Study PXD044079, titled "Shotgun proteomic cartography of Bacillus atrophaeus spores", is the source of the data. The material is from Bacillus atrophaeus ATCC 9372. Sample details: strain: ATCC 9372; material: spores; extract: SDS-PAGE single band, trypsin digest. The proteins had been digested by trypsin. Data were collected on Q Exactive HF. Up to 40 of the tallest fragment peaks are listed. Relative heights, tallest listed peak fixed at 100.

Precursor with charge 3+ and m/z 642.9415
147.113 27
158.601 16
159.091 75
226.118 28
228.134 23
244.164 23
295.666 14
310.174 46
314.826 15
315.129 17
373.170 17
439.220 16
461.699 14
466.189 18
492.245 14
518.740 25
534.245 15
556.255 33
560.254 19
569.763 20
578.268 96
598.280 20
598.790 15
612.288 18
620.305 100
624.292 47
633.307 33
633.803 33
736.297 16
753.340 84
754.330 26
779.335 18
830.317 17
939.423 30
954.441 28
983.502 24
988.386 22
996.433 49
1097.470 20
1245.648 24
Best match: DKEGGNNDTGWENAEYK 99%
Modified residues: none | Elemental formula: C80H115N23O33 | Error: -0.0 ppm | Matched intensity: 47% | Backbone bonds with an ion: 9 of 16 | From protein: Oligopeptide ABC transporter (Binding lipoprotein) (BATR1942_03350, A0ABM5LUU7) | Protein's organism: Bacillus atrophaeus | Order not shown by the fragments: D1-E3, G4-D8, N13-A14
Fragment matches: 147.113 [y1] | 159.091 [imm W] | 226.118 [b2-H2O] | 310.174 [y2] | 315.129 [ENA internal] | 373.170 [b3] | 439.220 [y3] | 461.699 [y7-NH3++] | 466.189 [b9++] | 492.245 [y4-H2O] | 624.292 [y5] | 736.297 [b14-NH3++] | 753.340 [y6] | 830.317 [b8] | 939.423 [y7] | 988.386 [b10] | 996.433 [y8] | 1097.470 [y9]